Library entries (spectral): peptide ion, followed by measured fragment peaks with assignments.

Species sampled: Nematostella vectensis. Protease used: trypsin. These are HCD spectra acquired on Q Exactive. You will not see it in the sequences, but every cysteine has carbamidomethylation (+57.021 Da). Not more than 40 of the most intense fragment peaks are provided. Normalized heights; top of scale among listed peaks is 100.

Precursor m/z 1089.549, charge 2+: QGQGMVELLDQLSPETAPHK
186.089;12% (b2+)
235.119;34% (internal PH)
284.172;14% (y2+)
286.141;13%
297.121;19% (b3-NH3+)
314.146;16% (b3+)
354.141;79% (b4-NH3+)
363.217;19% (y3-H2O+)
381.224;100% (y3+)
392.159;16%
399.225;23%
409.183;49%
452.265;14% (y4+)
457.189;13%
479.264;35%
485.182;79% (b5-NH3+)
512.310;36%
553.314;17% (y5+)
578.335;12%
584.251;50% (b6-NH3+)
611.377;24%
713.295;43% (b7-NH3+)
779.404;96% (y7+)
810.912;12%
812.428;22%
826.373;24% (b8-NH3+)
866.435;77% (y8+)
939.482;16%
979.515;30% (y9+)
1071.547;17%
1080.543;49% (precursor-H2O++)
1081.042;99% (precursor-NH3++)
1107.574;32% (y10+)
1108.593;14%
1222.608;62% (y11+)
1335.687;53% (y12+)
1448.776;46% (y13+)
1577.816;52% (y14+)
1676.870;30% (y15+)
1677.903;17%
Confidence: 99%

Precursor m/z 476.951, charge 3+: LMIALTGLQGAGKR
104.053;7% (M immonium)
110.072;13%
120.081;30%
124.112;7%
129.102;12%
136.076;7%
143.118;6%
147.113;9%
157.098;7%
157.134;26% (internal IA-CO)
169.134;100%
175.119;16% (y1+)
178.053;39%
185.128;37% (internal IA)
197.128;5% (internal LT-H2O)
215.139;8% (internal LT)
217.137;95% (a2+)
245.132;47% (b2+)
272.160;5% (internal LTG)
298.212;8% (internal IAL)
300.166;5% (y6-NH3++)
316.168;7% (internal MIA)
360.236;6% (y3+)
393.733;13% (y8++)
433.723;14%
444.257;35% (y9++)
488.293;30% (y5+)
491.792;7% (y10-H2O++)
500.799;29% (y10++)
527.310;8% (y11-H2O++)
536.317;35% (y11++)
579.334;7%
592.859;26% (y12++)
616.352;28% (y6+)
729.441;8% (y7+)
769.381;11%
786.457;33% (y8+)
887.504;37% (y9+)
1000.590;12% (y10+)
1071.622;8% (y11+)
Confidence: 99%

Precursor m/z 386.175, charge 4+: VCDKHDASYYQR
110.072;3% (H immonium)
116.071;2%
117.103;6%
119.049;11%
129.103;8%
136.076;100% (Y immonium)
154.061;2%
175.119;14% (y1+)
223.108;2%
232.111;2% (a2+)
233.624;2% (y3++)
243.080;2%
260.106;5% (b2+)
268.140;3%
269.125;2%
285.167;3% (y2-H2O+)
286.151;20% (y2-NH3+)
303.177;37% (y2+)
378.160;2% (b6++)
380.880;5%
398.657;2%
407.663;2%
413.682;3% (b7++)
431.205;2%
437.181;3%
440.249;3%
448.190;4% (b8-H2O++)
449.214;2% (y3-NH3+)
457.195;6% (b8++)
457.690;2%
466.242;16% (y3+)
472.699;5%
515.724;3%
521.781;3%
522.280;4%
524.730;6%
538.726;3% (b9++)
654.281;3%
814.313;3%
913.380;3% (b8+)
Confidence: 99%

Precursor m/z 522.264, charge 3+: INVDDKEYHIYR
110.072;33% (H immonium)
120.081;17%
129.102;61%
130.086;14%
136.076;47% (Y immonium)
147.113;31%
171.076;20%
173.129;16%
175.119;35% (y1+)
181.072;14%
183.113;24%
186.124;40% (internal NV-CO)
211.107;14% (b2-NH3+)
214.119;13% (internal NV)
228.134;52% (b2+)
244.165;37%
283.144;23%
294.666;13% (y4++)
338.182;28% (y2+)
392.172;13%
443.789;24%
451.266;31% (y3+)
472.228;13%
500.239;20%
500.332;100%
504.768;23% (y7++)
562.280;38% (y8++)
570.241;16%
588.327;28% (y4+)
619.793;55% (y9++)
636.239;17%
669.328;49% (y10++)
717.836;18% (y11-NH3++)
726.348;45% (y11++)
731.404;13%
749.322;20%
751.391;42% (y5+)
862.410;14%
880.431;36% (y6+)
1238.585;16% (y9+)
Confidence: 99%